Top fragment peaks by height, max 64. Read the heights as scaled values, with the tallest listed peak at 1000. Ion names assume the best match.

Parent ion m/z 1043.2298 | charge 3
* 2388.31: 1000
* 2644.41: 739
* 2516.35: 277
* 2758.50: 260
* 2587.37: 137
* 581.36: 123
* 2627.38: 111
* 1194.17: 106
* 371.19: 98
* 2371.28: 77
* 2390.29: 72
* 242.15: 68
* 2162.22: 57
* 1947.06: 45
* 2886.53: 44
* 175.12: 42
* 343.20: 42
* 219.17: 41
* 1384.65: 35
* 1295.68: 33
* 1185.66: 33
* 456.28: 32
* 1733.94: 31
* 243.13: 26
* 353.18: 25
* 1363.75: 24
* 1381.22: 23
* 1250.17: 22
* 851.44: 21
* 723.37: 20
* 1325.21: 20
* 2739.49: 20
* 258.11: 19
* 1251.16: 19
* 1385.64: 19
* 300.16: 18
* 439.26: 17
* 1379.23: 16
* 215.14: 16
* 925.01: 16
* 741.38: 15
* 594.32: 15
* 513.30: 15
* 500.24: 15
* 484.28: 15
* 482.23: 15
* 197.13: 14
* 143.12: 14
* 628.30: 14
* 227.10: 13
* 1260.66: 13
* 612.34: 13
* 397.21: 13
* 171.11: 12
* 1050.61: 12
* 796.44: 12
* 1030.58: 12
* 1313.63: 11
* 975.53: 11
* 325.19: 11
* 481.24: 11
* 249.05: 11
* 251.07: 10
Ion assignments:
ion	m/z
int(GL-CO)	143.12
int(GL)	171.11
y1	175.12
int(TI-H2O)	197.13
int(TI)	215.14
int(EP)	227.10
b3	242.15
int(LE)	243.13
int(GAE)	258.11
int(GLE)	300.16
b4-H2O	353.18
b4	371.19
int(PEGL)	397.21
a5	456.28
b5	484.28
y4	581.36
b7-H2O	594.32
b7	612.34
b8-H2O	723.37
b8	741.38
y19^2	1030.58
y9	1050.61
y22-NH3^2	1185.66
y22^2	1194.17
y23-NH3^2	1250.17
y12	1363.75
y26^2	1379.23
y16	1733.94
y18	1947.06
y23	2516.35
y24	2587.37
y25-NH3	2627.38
y25	2644.41
y26-H2O	2739.49
y27	2886.53
Best candidate: AGLELGAEPETIVNSGLISPEGLAIDHIRR (prob. 90%)
Molecular formula: C136H227N39O45
Matched intensity: 54%
Protein: Nidogen-2 (NID2, Q14112)
Precursor neutral mass: 3126.668 Da

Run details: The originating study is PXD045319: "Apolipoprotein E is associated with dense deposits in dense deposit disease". Sample: Homo sapiens. The sample: material: laser-microdissected glomeruli (FFPE kidney biopsy); clinical group: C3 glomerulonephritis. Digestion protease: trypsin.